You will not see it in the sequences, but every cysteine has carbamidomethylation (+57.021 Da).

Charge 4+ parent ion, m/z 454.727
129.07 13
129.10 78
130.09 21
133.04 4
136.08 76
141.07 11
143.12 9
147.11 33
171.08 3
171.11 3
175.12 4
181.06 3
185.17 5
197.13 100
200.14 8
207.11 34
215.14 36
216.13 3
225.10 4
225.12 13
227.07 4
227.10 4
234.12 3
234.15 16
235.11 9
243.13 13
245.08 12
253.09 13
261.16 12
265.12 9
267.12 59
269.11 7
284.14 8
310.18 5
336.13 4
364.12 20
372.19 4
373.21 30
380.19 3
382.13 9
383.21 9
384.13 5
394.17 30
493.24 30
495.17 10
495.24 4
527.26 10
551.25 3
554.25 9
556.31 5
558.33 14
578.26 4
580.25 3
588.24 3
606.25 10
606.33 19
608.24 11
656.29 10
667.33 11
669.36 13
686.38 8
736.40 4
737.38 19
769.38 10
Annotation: 129.10 y1-H2O, 130.09 y1-NH3, 147.11 y1, 200.14 b2, 261.16 y2, 372.19 y3-H2O, 527.26 y4, 556.31 b5, 656.29 y5, 769.38 y6
Peptide: AKLENFNTEIEHENK
Confidence in the match: 0.90
Could also be: nothing close
Share of listed intensity explained: 20% | Protein match: Sensor histidine kinase FlgS (flgS, O25026) | Protein's organism: Helicobacter pylori | Observed mass: 1814.879 Da | Stretches of unproven order: A1-K2, L3-N5, F6-E9, H12-E13

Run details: Experimental condition: organism: Helicobacter pylori. Protease used: trypsin.